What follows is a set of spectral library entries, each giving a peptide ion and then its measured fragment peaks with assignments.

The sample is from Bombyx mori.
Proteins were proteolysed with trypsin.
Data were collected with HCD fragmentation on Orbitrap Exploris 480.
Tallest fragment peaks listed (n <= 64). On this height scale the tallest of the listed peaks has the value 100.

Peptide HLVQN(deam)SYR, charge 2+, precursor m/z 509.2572
<pre>
110.072|100.0 <imm(H)>
112.087|4.3 <imm(R-NH3)>
126.092|7.0
129.067|3.0
129.103|34.7
130.087|7.5
136.076|9.1 <imm(Y)>
138.067|5.7
147.113|11.0
155.082|2.8
158.093|5.5 <y1-NH3>
160.043|2.0
171.113|3.7
175.119|21.1 <y1>
178.053|10.3
178.134|6.2
185.166|2.4
187.109|2.7
199.181|8.0
206.130|2.9
210.026|4.4
216.098|5.3
223.156|62.9 <a2>
227.176|2.5
228.135|2.4 <internal VQ>
232.142|3.5
251.151|51.2 <b2>
262.056|4.7
272.171|4.7
294.183|5.4
321.158|2.5 <y2-NH3>
332.209|15.1 <b3-H2O>
338.184|2.4 <y2>
350.221|5.4 <b3>
425.216|39.2 <y3>
452.761|3.0
479.755|4.3
491.250|3.2
492.239|2.4
494.243|2.5
500.261|8.0 <precursor-H2O^2>
500.759|15.2
519.253|12.9
522.236|2.2 <y4-H2O>
523.217|3.6 <y4-NH3>
540.243|19.5 <y4>
547.244|3.3
632.339|11.4
647.380|2.1
651.275|5.7 <y5-NH3>
668.303|18.6 <y5>
703.375|2.1
749.364|2.4 <y6-H2O>
750.354|3.0
767.370|58.2 <y6>
776.415|5.9
790.404|5.3
802.393|2.1
822.391|2.9
847.431|12.4
848.423|3.6
880.456|32.0 <y7>
890.421|3.6
919.435|3.8
</pre>
ID confidence: firm, 99%